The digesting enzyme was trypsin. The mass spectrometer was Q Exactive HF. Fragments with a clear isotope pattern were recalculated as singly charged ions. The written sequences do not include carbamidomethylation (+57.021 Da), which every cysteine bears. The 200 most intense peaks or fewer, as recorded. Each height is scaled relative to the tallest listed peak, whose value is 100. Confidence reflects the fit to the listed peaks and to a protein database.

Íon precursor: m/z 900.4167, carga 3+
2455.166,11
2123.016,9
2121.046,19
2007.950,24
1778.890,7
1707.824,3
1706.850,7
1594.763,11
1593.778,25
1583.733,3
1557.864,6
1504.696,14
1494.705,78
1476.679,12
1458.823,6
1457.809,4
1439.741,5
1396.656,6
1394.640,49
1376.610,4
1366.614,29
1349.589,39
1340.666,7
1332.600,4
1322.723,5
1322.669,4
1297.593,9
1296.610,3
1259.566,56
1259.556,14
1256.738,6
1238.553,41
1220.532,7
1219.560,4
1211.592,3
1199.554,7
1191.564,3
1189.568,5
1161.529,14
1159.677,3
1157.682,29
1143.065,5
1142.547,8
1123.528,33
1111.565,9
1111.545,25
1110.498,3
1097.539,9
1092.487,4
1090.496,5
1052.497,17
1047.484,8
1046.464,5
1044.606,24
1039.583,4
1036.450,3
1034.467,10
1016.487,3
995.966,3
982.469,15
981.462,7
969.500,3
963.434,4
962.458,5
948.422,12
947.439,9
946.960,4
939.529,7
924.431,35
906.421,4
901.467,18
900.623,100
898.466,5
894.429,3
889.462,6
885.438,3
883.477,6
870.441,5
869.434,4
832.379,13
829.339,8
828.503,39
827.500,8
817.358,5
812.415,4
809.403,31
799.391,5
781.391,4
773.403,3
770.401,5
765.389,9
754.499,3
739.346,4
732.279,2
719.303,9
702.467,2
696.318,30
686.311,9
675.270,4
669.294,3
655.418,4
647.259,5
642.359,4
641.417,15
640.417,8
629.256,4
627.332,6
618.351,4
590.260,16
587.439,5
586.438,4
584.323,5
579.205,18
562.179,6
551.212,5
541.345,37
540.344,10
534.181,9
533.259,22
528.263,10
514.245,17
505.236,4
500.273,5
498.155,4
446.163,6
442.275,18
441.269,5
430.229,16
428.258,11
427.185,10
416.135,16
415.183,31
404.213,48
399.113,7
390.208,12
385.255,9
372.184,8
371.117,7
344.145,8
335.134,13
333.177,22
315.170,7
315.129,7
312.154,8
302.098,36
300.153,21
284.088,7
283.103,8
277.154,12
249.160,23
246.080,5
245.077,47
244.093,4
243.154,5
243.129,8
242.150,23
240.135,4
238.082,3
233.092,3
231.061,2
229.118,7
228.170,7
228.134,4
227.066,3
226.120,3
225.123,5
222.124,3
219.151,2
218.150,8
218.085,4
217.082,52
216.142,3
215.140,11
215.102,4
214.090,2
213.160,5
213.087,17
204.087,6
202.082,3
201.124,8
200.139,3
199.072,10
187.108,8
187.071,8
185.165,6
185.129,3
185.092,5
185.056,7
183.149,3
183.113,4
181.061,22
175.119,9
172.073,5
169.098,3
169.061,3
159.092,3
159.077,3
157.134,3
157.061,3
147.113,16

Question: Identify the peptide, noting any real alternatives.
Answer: {"DEGNYLDDALVKQDAQDLYEAGEK": "very strong"}

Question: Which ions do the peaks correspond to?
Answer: y1+ 147.11 | internal AL-CO 157.13 | internal EG-CO 159.08 | internal EG-H2O 169.06 | internal GN 172.07 | internal AL 185.13 | internal LV-CO 185.17 | internal EG 187.07 | internal LD-CO 201.12 | internal LV 213.16 | a2+ 217.08 | a2+ 13C 218.09 | b2-H2O+ 227.07 | internal VK 228.17 | internal LD 229.12 | internal DD 231.06 | internal QD 244.09 | b2+ 245.08 | b2+ 13C 246.08 | internal YL-CO 249.16 | internal YL 277.15 | b3-H2O+ 284.09 | internal DAL 300.15 | b3+ 302.10 | internal QDA 315.13 | y3-H2O+ 315.17 | y3+ 333.18 | internal GNY 335.13 | internal LDD 344.15 | b4-NH3+ 399.11 | y4+ 404.21 | internal LDDA 415.18 | b4+ 416.14 | y5+ 533.26 | a5+ 551.21 | b5-NH3+ 562.18 | b5+ 579.21 | y6+ 696.32 | y13-NH3++ 739.35 | y7+ 809.40 | y16++ 889.46 | y8-H2O+ 906.42 | y8+ 924.43 | y17++ 946.96 | y18-NH3++ 995.97 | y9-H2O+ 1034.47 | y9+ 1052.50 | y10+ 1123.53 | y20++ 1142.55 | y22-NH3++ 1219.56 | y11-H2O+ 1220.53 | y11+ 1238.55 | y12-NH3+ 1349.59 | y12+ 1366.61 | y13+ 1494.71 | y14+ 1593.78 | y15+ 1706.85 | y18+ 2007.95 | y19+ 2121.05 | y22+ 2455.17

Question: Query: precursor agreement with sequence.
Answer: Compared with the calculated m/z (900.4155), the error amounts to +1.4 ppm.

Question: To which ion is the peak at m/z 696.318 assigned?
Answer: It is y6+ at m/z 696.318: the last 6 residues (YEAGEK), charge 1+.

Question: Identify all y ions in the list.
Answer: y1, y3, y4, y5, y6, y7, y8, y9, y10, y11, y12, y13, y14, y15, y16, y17, y18, y19, y20 and y22.

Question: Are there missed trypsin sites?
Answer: 1 (after K12).